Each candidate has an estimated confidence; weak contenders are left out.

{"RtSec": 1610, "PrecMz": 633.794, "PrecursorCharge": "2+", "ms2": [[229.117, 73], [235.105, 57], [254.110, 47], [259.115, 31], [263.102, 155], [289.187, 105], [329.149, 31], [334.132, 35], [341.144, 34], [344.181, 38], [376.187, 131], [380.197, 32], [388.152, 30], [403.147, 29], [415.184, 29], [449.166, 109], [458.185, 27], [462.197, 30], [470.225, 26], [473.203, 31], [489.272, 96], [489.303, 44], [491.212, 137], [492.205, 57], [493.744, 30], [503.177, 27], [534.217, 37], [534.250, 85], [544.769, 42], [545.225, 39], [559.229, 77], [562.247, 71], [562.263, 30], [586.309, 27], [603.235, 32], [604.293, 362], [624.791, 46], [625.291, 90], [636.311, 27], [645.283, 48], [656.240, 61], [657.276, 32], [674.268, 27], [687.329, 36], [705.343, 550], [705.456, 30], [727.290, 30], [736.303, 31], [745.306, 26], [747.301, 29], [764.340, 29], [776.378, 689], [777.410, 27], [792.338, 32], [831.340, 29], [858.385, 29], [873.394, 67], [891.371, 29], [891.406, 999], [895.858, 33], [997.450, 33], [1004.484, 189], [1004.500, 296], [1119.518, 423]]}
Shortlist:
  FDLDATDAEAAK	99%
PTMs: none | Chemical formula: C54H83N13O22 | Theoretical neutral mass: 1265.5776 Da | Cleavages seen: 8 of 11 | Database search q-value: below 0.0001 | Measured neutral mass: 1265.573 Da | Specificity: one end was not made by the enzyme | Stretches of unproven order: A8-E9, A10-K12
What each peak is: 229.117 internal DL, 235.105 a2, 263.102 b2, 289.187 y3, 376.187 b3, 403.147 internal DATD, 415.184 internal DLDA, 473.203 b4-H2O, 489.272 y5, 491.212 b4, 493.744 y10-H2O++, 562.247 b5, 604.293 y6, 624.791 precursor-H2O++, 625.291 precursor-NH3++, 645.283 b6-H2O, 687.329 y7-H2O, 705.343 y7, 776.378 y8, 831.340 b8-H2O, 873.394 y9-H2O, 891.406 y9, 1004.484 y10, 1119.518 y11

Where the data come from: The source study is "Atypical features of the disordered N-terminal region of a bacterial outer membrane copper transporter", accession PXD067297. Material from Caulobacter vibrioides NA1000 was analysed. Experimental condition: strain: NA1000; medium: PYE. Proteolytic enzyme: trypsin. Spectra from timsTOF Pro.